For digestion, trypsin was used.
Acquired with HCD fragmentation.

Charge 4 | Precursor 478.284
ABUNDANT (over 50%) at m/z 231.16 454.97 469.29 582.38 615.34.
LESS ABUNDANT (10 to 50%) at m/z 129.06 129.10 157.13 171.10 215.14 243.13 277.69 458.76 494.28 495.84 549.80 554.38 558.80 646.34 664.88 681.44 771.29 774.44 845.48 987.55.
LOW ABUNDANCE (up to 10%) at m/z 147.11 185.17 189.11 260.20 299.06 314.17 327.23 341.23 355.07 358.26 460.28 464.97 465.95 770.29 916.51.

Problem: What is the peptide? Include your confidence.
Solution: ARLQLVLEAAAKADEALK (high)

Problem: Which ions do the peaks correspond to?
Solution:
129.10 y(1)-H2O
147.11 y(1)
215.14 internal-LE-CO
243.13 internal-LE
260.20 y(2)
314.17 internal-LEA
341.23 b(3)
458.76 y(9)(2+)
460.28 y(4)
469.29 b(4)
494.28 y(10)(2+)
549.80 y(11)-H2O(2+)
554.38 a(5)
558.80 y(11)(2+)
582.38 b(5)
615.34 y(12)(2+)
646.34 y(6)
664.88 y(13)(2+)
681.44 b(6)
774.44 y(7)
845.48 y(8)
916.51 y(9)
987.55 y(10)

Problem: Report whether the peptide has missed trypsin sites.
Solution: 2, namely after R2 and K12.

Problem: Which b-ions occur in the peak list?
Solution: b3, b4, b5 and b6.